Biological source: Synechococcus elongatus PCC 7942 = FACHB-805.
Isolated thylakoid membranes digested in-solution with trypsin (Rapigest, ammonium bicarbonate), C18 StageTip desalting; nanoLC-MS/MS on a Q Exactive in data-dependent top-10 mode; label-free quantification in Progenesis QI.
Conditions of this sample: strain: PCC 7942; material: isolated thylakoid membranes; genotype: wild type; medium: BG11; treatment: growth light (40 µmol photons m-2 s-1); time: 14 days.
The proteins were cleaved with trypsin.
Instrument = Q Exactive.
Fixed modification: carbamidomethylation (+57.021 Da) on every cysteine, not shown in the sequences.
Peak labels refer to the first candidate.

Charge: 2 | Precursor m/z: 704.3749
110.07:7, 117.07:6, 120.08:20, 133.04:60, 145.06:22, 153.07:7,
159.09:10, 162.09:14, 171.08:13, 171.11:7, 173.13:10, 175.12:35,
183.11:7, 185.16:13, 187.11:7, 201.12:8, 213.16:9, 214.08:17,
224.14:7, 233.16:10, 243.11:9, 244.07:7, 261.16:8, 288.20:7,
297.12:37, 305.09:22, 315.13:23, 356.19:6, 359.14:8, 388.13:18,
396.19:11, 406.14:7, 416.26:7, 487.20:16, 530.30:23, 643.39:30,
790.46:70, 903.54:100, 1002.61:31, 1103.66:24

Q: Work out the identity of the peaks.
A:
- a2+, 117.07
- imm F, 120.08
- imm C(cam), 133.04
- b2+, 145.06
- internal-TV-CO, 173.13
- y1+, 175.12
- internal-TV-H2O, 183.11
- internal-VI-CO, 185.16
- internal-TV, 201.12
- internal-VI, 213.16
- internal-IF-CO, 233.16
- internal-NQ, 243.11
- internal-IF, 261.16
- y2+, 288.20
- b3+, 305.09
- internal-LNQ, 356.19
- b4-H2O+, 388.13
- b4+, 406.14
- y3+, 416.26
- b5-H2O+, 487.20
- y4+, 530.30
- y5+, 643.39
- y6+, 790.46
- y7+, 903.54
- y8+, 1002.61
- y9+, 1103.66

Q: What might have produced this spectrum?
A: SGCTVIFLNQLR
Assignment confidence: 99%

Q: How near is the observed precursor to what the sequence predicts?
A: The deviation from the calculated m/z of 704.3743 is +0.9 ppm.